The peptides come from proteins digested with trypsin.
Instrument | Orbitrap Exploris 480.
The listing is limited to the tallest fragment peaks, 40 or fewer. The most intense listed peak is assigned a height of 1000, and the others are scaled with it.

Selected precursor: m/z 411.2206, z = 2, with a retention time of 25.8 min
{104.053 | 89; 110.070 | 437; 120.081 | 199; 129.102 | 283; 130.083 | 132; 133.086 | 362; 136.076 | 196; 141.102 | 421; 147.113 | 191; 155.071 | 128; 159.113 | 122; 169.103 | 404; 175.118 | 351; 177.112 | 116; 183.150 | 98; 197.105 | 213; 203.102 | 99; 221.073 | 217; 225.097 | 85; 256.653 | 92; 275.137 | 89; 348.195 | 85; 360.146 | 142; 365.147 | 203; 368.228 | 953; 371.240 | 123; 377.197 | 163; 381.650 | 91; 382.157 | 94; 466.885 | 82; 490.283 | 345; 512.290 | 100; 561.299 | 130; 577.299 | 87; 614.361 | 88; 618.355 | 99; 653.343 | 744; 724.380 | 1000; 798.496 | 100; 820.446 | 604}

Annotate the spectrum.
175.118 -> y1 +R; 377.197 -> y3 +AM; 490.283 -> y4 +I; 653.343 -> y5 +Y; 724.380 -> y6 +A; 141.102 -> a2; 104.053 -> immonium M; 136.076 -> immonium Y

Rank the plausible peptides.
{"PAYIAMR": "very high, 99%"}

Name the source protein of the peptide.
Aspartyl protease family protein 2 (APF2, Q9LNJ3), residues 376 to 382 (other genes whose proteins hold it: 5).

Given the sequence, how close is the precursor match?
Expected m/z 411.2205; deviation +0.1 ppm.